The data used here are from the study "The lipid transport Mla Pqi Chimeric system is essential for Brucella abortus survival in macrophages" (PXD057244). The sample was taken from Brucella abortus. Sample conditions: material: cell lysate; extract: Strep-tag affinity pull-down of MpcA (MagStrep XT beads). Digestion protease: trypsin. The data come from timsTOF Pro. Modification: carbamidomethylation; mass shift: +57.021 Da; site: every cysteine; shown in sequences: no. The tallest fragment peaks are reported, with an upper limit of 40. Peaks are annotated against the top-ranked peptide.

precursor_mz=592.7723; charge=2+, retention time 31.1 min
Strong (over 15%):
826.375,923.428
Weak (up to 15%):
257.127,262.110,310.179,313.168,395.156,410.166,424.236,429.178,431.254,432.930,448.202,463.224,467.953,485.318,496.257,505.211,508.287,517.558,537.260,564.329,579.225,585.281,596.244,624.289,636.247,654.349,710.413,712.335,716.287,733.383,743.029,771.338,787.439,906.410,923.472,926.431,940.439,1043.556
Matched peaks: 310.179 = y2, 496.257 = y3, 826.375 = y6, 906.410 = y7-NH3, 923.428 = y7
Top candidate: NFPDSQWYK
Est. probability: 98%
Alternative assignments: -
Mods: none
Elemental formula: C56H73N13O16
Calculated mass: 1183.5298 Da
Precursor error: +0.2 ppm
Bonds covered: 4 of 8
Protein: Outer membrane protein assembly factor BamD (comL, Q57C87)
Protein positions: 246-254
Species: Brucella abortus
Precursor neutral mass: 1183.530 Da
Order not shown by the fragments: N1-F2, D4-Q6, Y8-K9